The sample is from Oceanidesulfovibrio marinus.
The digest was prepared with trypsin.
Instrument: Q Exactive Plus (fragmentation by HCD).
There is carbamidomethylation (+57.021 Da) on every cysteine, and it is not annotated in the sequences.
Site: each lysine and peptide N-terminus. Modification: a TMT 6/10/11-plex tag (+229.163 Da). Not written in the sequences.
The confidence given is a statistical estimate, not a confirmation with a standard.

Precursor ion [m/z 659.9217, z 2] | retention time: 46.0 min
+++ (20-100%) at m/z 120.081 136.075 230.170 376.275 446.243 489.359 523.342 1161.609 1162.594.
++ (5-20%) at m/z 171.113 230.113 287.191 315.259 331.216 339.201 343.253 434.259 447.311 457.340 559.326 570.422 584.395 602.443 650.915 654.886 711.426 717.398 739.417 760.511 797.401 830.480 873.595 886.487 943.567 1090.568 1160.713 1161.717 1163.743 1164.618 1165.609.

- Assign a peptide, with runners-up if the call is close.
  {"TDLSALLK": 0.99}

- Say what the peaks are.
  230.170 -> intact tag | 331.216 -> b1 | 376.275 -> y1 | 446.243 -> b2 | 489.359 -> y2 | 559.326 -> b3 | 602.443 -> y3 | 650.915 -> precursor-18(2+) | 717.398 -> b5 | 760.511 -> y5 | 830.480 -> b6 | 873.595 -> y6 | 943.567 -> b7

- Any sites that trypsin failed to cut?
  No, none.

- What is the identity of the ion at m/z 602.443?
  m/z 602.443 is due to y3, that is, the last 3 residues (LLK), charge 1+.

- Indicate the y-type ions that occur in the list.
  y1, y2, y3, y5 and y6.

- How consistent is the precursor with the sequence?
  Error in ppm: +1.1 (calculated m/z 659.9210).